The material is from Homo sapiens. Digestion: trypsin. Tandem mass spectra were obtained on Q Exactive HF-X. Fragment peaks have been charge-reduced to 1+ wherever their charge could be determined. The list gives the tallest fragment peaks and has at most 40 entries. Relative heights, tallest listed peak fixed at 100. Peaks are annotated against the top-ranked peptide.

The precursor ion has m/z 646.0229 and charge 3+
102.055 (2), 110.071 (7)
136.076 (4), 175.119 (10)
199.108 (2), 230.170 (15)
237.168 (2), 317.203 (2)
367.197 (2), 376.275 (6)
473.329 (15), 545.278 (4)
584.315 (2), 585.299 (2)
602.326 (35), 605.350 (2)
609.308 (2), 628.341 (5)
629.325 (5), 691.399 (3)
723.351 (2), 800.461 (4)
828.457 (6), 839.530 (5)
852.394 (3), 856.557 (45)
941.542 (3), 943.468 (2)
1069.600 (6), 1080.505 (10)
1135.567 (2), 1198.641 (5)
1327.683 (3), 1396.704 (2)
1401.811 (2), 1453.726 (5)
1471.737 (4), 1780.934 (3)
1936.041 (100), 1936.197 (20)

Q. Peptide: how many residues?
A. The peptide has 12 residues.

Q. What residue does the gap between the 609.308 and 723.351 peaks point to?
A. That is a gap of 114.043, so it matches asparagine (N) (residue mass 114.043).

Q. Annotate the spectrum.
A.
* 175.119 = y1 +R
* 856.557 = y5
* 317.203 = b1 +[TMT6plex]-S
* 609.308 = b3 +YE
* 723.351 = b4 +N
* 852.394 = b5 +E
* 1080.505 = b7 +LD
* 839.530 = y5-NH3
* 102.055 = imm. E
* 136.076 = imm. Y
* 230.170 = cleaved tag

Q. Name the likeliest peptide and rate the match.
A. [TMT6plex]-SYENELDPLK[TMT6plex]NR, probability 0.99

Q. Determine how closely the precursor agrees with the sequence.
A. The expected m/z is 646.0229, making the error +0.1 ppm.